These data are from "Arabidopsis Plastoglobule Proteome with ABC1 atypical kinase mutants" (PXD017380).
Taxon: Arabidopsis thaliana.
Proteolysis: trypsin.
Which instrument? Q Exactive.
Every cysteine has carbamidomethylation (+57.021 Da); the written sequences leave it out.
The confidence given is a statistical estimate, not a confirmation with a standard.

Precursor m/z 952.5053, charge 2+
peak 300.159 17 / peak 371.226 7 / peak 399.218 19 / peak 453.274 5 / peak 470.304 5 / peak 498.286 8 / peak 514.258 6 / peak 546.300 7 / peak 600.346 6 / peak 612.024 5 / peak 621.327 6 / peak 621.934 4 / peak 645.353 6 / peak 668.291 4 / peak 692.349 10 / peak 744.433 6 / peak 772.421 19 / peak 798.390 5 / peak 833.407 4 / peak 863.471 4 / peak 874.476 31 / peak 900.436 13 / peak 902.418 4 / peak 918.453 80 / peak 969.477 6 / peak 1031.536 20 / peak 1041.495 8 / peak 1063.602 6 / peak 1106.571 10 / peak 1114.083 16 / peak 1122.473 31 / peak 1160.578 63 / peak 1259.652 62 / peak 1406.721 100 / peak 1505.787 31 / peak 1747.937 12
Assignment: LGEVVFVELPEANSSVSK
Match probability: 99%
Next best: none close
Theoretical neutral mass: 1902.9939 Da
Error: +1.1 ppm
Share of listed intensity explained: 68%
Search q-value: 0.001
Specificity: one end was not made by the enzyme
Order not fixed by the main ion series: L1-E3, P10-E11, N13-K18
Annotated peaks: 1406.721 = y13 | 918.453 = y9 | 1160.578 = y11 | 1259.652 = y12 | 1505.787 = y14 | 1031.536 = y10 | 399.218 = b4 | 300.159 = b3 | 900.436 = y9-H2O | 692.349 = y7 | 498.286 = b5 | 645.353 = b6 | 621.327 = y6 | 744.433 = b7